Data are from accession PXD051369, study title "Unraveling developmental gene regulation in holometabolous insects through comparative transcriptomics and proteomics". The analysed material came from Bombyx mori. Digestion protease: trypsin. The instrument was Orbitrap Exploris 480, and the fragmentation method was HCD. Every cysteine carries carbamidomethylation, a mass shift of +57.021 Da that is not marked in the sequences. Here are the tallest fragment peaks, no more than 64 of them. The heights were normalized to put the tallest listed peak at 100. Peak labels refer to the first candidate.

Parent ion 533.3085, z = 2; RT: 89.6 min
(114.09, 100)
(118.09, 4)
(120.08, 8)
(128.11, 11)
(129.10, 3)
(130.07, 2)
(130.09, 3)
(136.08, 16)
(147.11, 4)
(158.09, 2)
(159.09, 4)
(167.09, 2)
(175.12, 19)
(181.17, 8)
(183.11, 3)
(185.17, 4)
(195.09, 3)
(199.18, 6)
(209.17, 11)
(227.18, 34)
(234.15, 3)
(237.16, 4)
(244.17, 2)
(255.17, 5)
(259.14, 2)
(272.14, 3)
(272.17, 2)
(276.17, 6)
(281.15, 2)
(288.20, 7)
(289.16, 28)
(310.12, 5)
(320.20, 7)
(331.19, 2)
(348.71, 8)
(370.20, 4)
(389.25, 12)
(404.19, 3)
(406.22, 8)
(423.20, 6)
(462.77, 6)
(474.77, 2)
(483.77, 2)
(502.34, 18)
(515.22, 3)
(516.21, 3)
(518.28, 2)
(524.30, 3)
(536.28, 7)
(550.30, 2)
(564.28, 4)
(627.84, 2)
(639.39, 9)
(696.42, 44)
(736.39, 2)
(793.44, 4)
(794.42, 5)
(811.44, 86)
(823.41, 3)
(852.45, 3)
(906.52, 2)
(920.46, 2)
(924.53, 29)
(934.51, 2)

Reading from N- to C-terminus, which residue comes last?
That is arginine (R).

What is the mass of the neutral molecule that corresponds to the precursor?
Computed: 1064.602 Da. Method: (m/z − 1.00728) × 2.

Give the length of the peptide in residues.
Residue count: 9.

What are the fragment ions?
y1 +R: 175.12
y2 +T: 276.17
y3 +L: 389.25
y4 +L: 502.34
y5 +H: 639.39
y5^2: 320.20
y6 +G: 696.42
y6^2: 348.71
y7 +D: 811.44
y7^2: 406.22
y8 +L: 924.53
y8^2: 462.77
b2 +(ac)-VL: 255.17
b3 +D: 370.20
b5 +GH: 564.28
y1-NH3: 158.09
y2-NH3: 259.14
y7-H2O: 793.44
y7-NH3: 794.42
y8-H2O: 906.52
b2-H2O: 237.16
a1: 114.09
a2: 227.18
a5: 536.28
p-H2O^2: 524.30
internal-GH-CO: 167.09
internal-GH: 195.09
internal-DGH: 310.12
internal-LDGH: 423.20

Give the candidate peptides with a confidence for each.
- (ac)-VLDGHLLTR - fairly confident

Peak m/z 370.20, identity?
The peak at m/z 370.20 is the ion b3, which here means the first 3 residues (VLD), charge 1+.

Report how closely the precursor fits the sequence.
+4.3 ppm, based on a calculated m/z of 533.3062.

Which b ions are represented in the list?
b2, b3 and b5.

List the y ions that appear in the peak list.
y1, y2, y3, y4, y5, y6, y7 and y8.